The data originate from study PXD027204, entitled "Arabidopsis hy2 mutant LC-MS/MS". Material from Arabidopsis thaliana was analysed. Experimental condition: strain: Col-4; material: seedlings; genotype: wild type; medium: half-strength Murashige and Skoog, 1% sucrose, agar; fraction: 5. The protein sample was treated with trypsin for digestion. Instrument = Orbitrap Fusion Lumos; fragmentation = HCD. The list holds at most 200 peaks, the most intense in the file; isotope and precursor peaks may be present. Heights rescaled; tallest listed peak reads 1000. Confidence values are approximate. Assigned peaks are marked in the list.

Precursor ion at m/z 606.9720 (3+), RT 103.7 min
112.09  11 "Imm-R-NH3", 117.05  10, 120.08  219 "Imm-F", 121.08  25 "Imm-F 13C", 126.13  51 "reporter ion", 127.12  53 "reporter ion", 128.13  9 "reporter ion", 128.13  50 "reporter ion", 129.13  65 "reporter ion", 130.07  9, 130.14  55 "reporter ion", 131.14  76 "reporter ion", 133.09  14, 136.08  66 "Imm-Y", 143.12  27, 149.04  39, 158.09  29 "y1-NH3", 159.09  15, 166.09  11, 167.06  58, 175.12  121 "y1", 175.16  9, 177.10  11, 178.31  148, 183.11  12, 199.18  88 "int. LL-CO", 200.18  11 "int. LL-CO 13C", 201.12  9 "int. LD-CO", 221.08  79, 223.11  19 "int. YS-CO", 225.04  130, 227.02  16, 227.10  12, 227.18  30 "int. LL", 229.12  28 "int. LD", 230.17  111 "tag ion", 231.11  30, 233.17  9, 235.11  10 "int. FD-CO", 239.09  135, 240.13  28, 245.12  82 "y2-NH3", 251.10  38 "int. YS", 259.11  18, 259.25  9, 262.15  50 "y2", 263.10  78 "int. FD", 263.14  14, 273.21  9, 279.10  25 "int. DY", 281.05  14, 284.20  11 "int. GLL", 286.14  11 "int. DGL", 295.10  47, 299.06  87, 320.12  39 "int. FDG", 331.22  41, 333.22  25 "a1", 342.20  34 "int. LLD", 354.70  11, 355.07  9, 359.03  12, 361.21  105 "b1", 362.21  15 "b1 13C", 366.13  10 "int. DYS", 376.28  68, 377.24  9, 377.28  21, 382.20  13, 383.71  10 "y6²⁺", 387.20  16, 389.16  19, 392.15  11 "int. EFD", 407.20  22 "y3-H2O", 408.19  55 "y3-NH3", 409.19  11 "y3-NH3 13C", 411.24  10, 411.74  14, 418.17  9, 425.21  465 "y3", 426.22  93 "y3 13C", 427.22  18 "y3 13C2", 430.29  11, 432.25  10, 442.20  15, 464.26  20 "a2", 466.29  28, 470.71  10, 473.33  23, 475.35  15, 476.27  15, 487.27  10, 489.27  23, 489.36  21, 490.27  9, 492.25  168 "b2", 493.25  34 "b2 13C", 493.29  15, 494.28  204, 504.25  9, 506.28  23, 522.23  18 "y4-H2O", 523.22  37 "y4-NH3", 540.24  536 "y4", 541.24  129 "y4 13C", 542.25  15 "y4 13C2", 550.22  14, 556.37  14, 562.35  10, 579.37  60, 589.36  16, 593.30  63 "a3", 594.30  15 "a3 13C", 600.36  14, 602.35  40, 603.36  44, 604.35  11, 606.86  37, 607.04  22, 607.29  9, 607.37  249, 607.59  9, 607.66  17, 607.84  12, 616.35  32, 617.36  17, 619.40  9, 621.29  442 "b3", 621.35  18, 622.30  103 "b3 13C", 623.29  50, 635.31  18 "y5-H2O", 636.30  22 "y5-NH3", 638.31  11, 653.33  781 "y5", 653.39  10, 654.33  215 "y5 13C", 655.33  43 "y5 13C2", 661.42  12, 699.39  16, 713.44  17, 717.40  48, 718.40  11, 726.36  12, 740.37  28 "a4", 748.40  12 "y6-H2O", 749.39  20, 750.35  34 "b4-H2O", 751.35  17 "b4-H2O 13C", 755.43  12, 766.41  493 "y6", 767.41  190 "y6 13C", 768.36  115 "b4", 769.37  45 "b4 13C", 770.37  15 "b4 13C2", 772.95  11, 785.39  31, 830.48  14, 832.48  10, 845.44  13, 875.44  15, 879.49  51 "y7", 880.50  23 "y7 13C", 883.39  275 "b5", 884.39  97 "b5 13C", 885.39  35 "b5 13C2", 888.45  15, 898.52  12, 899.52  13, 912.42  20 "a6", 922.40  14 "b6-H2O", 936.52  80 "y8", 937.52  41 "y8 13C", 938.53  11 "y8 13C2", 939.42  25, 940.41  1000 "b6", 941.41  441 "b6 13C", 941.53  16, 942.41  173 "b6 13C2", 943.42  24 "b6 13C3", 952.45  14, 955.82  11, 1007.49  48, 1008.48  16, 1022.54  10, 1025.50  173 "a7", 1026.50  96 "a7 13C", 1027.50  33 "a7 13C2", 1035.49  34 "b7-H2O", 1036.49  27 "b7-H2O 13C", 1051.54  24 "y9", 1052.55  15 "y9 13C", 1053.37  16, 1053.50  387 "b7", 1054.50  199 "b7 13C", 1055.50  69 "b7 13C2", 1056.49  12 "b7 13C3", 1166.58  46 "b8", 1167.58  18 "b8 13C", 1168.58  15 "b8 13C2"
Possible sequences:
#1 (+229.16)-MMEFDGLLLDYSR (prob. 99%)
Modified residues: a TMT 6/10/11-plex tag on the N-terminus
Precursor mass error: +2.6 ppm
Matched intensity: 77%